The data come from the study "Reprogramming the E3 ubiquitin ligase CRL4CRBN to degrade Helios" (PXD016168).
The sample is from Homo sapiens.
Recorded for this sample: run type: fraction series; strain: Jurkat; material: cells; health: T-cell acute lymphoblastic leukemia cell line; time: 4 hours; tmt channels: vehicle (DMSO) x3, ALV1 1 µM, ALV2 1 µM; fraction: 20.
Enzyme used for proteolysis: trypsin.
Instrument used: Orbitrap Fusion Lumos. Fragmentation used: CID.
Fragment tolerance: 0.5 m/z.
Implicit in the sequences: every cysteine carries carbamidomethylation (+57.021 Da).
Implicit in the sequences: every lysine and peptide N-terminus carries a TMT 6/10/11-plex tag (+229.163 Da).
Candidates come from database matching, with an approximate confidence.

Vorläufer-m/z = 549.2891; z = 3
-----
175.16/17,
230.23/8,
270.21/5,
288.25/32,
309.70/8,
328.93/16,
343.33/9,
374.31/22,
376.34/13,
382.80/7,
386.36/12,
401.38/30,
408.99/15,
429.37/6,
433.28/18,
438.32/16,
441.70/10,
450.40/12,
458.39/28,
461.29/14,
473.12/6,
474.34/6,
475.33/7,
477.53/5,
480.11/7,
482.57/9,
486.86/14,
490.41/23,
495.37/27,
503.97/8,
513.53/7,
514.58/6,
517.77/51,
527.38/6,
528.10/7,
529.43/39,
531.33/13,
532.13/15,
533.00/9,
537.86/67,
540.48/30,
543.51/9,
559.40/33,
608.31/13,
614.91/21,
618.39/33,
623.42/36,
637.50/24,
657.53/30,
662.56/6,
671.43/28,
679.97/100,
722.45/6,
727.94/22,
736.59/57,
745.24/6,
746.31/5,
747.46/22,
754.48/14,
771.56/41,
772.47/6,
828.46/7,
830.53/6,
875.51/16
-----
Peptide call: EVCEQNQQLLR
Estimated probability: 99%
Also possible: none
Modifications: only the fixed ones
Chemical formula: C65[13C]4H117N20[15N]O23S
Calculated monoisotopic mass: 1644.8456 Da
Explained intensity: 52%
Backbone bonds with an ion: 9 of 10
Order not fixed by the main ion series: E1-V2
Interpreted peaks:
y1	175.16
y2	288.25
y3	401.38
y4	529.43
y5	657.53
y6	771.56
y6(2+)	386.36
y7(2+)	450.40
b2	458.39
b3	618.39
b4	747.46
b5	875.51
b5(2+)	438.32
b6(2+)	495.37
b7(2+)	559.40
b8(2+)	623.42
b9(2+)	679.97
b10(2+)	736.59
y2-H2O	270.21
y6-NH3	754.48
b5-H2O(2+)	429.37
precursor-H2O(3+)	543.51
y6 M+1	772.47